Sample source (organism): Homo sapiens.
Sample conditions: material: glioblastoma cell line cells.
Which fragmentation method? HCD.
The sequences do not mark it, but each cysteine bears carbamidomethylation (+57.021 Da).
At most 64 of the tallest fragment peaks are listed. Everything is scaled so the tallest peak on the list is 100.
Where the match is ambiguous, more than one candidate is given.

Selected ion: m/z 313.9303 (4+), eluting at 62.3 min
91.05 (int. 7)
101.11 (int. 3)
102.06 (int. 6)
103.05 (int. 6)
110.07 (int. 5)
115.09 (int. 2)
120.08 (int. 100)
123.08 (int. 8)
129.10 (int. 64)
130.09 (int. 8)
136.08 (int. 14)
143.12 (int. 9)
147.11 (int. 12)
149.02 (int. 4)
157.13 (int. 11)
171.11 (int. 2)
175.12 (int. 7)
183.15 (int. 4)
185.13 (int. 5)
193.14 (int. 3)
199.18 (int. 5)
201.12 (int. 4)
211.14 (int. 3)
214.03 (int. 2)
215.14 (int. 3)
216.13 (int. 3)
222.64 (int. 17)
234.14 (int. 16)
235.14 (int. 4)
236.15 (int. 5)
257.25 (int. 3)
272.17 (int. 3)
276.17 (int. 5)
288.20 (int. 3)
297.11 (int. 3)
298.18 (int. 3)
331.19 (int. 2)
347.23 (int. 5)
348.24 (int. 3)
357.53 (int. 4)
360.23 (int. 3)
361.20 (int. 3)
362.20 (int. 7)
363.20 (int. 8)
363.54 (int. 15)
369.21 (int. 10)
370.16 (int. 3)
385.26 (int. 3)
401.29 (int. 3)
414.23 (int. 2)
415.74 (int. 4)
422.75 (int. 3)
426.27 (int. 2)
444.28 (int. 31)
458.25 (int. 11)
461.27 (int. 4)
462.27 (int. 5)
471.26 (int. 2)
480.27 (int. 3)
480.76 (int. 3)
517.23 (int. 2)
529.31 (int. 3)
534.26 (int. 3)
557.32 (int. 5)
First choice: FKEEFKPLSK
Certainty: 99%
Mods: none; Molecular formula: C60H93N13O16; Calculated mass: 1251.6863 Da; Intensity explained: 61%; Protein's organism: Homo sapiens; Order not shown by the fragments: F5-K6
Assignments: 101.11 immonium K, 102.06 immonium E, 120.08 immonium F, 129.10 y1-18, 130.09 y1-17, 147.11 y1, 183.15 int. PL-28, 201.12 int. LS, 211.14 int. PL, 216.13 y2-18, 222.64 y4^2, 234.14 y2, 276.17 b2, 298.18 int. PLS, 347.23 y3, 360.23 y6^2, 369.21 y9^3, 415.74 y7-18^2, 426.27 y4-18, 444.28 y4, 480.27 y8-18^2, 480.76 y8-17^2, 517.23 b4-17, 534.26 b4